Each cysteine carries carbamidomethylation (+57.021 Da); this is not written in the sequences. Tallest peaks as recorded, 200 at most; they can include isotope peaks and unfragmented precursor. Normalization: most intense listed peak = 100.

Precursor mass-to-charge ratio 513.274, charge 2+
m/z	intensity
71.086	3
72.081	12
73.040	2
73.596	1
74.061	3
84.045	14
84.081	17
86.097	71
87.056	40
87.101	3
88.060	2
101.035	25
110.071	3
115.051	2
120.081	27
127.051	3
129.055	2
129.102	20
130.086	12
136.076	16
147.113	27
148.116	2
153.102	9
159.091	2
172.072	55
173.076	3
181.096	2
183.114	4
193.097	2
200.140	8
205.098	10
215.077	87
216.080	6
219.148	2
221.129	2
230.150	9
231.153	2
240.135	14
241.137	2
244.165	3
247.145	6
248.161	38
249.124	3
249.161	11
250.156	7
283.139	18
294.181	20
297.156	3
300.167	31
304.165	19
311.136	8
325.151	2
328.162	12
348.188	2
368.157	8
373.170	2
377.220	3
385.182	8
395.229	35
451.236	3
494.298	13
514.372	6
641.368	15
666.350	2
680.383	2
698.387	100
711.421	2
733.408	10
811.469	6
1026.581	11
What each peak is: 698.387 is y(6); 215.077 is b(2); 86.097 is L/I immonium; 87.056 is N immonium; 248.161 is y(2); 395.229 is y(3); 300.167 is a(3); 120.081 is F immonium; 147.113 is y(1); 101.035 is b(1); 129.102 is y(1)-H2O; 304.165 is int. GFV; 84.081 is K-NH3 immonium; 641.368 is y(5); 494.298 is y(4); 130.086 is y(1)-NH3; 72.081 is V immonium; 328.162 is b(3); 249.161 is y(2) isotope; 205.098 is int. GF; 230.150 is y(2)-H2O; 385.182 is b(4); 311.136 is b(3)-NH3; 368.157 is b(4)-NH3; 811.469 is y(7); 247.145 is int. FV; 216.080 is b(2) isotope; 249.124 is int. FT; 377.220 is y(3)-H2O; 74.061 is T immonium; 87.101 is L/I immonium isotope; 451.236 is int. GFVF; 680.383 is y(6)-H2O; 221.129 is int. FT-CO; 219.148 is int. FV-CO; 231.153 is y(2)-H2O isotope; 73.040 is a(1); 88.060 is N immonium isotope; 148.116 is y(1) isotope
Proposed sequence: (+43.01)-GNIGFVFTK [fairly confident]
PTMs: carbamylation on the N-terminus | Chemical formula: C48H72N12O13 | Calculated mass: 1024.5342 Da | Bonds covered: 8 of 8 | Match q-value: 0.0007 | Precursor neutral mass: 1024.533 Da | Order taken from the database: none

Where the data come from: The sample originates from Nematostella vectensis. Enzymatic digestion was performed using trypsin. Which instrument? Q Exactive. Processing: isotope clusters collapsed and converted to charge 1; other peaks left as measured.